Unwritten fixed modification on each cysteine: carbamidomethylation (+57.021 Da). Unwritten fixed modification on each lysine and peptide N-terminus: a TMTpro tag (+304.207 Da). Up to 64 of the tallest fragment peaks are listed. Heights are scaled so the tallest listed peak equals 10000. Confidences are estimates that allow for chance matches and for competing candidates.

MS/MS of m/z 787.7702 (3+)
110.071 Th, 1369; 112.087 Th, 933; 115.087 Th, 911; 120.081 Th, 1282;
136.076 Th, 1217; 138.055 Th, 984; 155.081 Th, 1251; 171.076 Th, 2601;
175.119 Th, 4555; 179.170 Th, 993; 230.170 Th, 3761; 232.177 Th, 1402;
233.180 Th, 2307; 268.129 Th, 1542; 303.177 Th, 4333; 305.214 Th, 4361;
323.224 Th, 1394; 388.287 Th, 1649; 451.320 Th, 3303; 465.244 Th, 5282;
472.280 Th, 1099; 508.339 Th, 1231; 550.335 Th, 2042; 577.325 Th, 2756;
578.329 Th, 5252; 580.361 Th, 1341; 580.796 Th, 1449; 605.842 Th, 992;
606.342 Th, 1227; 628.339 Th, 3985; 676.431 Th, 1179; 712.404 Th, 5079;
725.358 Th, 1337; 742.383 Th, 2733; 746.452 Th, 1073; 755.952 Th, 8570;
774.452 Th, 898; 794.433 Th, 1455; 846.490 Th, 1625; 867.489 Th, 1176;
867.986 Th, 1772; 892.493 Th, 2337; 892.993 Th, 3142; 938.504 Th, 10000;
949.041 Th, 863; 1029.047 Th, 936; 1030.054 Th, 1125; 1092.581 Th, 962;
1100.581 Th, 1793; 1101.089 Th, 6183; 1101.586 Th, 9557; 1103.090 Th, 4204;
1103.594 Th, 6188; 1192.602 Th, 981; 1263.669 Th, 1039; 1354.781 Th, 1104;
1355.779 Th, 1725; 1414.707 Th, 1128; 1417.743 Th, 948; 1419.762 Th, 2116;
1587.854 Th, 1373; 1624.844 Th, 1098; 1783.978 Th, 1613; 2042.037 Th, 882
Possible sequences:
1. CLPVCGKPVNPVEQR	99%
PTMs: only the fixed ones | Formula: C90[13C]14H175N25[15N]4O28S2 | Explained intensity: 42% | Cleavages seen: 8 of 14 | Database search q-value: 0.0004
Identified fragments:
| m/z | ion |
|---|---|
| 112.087 | imm. R-NH3 |
| 175.119 | y1+ |
| 303.177 | y2+ |
| 305.214 | cleaved tag |
| 465.244 | b1+ |
| 550.335 | a2+ |
| 578.329 | b2+ |
| 628.339 | y5+ |
| 712.404 | b7++ |
| 725.358 | y6-NH3+ |
| 742.383 | y6+ |
| 746.452 | a4+ |
| 774.452 | b4+ |
| 794.433 | y11++ |
| 867.489 | b10++ |
| 867.986 | b10++ 13C |
| 892.493 | y13++ |
| 892.993 | y13++ 13C |
| 938.504 | y8+ |
| 949.041 | y14++ |
| 1587.854 | y11+ |
| 1783.978 | y13+ |

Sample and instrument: Organism(s): Homo sapiens. Proteins were proteolysed with trypsin. Fragment spectra were generated by HCD and measured on Orbitrap Exploris 480.